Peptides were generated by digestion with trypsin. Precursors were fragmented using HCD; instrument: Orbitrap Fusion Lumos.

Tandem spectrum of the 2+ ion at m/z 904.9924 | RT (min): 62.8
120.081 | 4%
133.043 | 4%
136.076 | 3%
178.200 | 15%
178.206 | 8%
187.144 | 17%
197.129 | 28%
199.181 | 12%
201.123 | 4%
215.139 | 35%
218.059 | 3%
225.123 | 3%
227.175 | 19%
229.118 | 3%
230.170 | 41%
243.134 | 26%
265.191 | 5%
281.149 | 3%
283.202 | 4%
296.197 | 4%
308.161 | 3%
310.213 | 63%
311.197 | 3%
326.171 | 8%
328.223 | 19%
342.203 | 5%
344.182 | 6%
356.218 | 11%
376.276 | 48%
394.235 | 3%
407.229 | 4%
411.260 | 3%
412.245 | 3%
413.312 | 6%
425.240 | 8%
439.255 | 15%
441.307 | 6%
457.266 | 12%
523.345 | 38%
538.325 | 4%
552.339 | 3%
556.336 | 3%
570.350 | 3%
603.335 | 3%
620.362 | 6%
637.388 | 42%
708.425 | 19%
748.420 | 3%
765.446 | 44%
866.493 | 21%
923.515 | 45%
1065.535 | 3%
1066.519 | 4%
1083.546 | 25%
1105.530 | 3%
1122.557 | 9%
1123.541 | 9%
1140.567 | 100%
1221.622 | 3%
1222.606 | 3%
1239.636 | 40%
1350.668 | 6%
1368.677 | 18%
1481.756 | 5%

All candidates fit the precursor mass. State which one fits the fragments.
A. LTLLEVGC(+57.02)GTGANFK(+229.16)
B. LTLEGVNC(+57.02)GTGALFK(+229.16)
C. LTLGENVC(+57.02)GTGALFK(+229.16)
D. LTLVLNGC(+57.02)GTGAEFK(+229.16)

A - LTLLEVGC(+57.02)GTGANFK(+229.16).

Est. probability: 99%
Fragment assignments: 120.081 is imm. F, 133.043 is imm. C(cam), 187.144 is a2, 197.129 is b2-H2O, 199.181 is internal LL-CO, 201.123 is internal EV-CO, 215.139 is b2, 218.059 is internal GC(+57.02), 225.123 is internal LE-H2O, 227.175 is internal LL, 229.118 is internal EV, 230.170 is cleaved tag, 243.134 is internal LE, 310.213 is b3-H2O, 328.223 is b3, 342.203 is internal LEV, 356.218 is internal LLE, 376.276 is y1, 413.312 is a4, 441.307 is b4, 457.266 is internal TLLE, 523.345 is y2, 552.339 is b5-H2O, 570.350 is b5, 620.362 is y3-NH3, 637.388 is y3, 708.425 is y4, 748.420 is y5-NH3, 765.446 is y5, 866.493 is y6, 923.515 is y7, 1065.535 is y8-H2O, 1066.519 is y8-NH3, 1083.546 is y8, 1122.557 is y9-H2O, 1123.541 is y9-NH3, 1140.567 is y9, 1221.622 is y10-H2O, 1222.606 is y10-NH3, 1239.636 is y10, 1350.668 is y11-H2O, 1368.677 is y11, 1481.756 is y12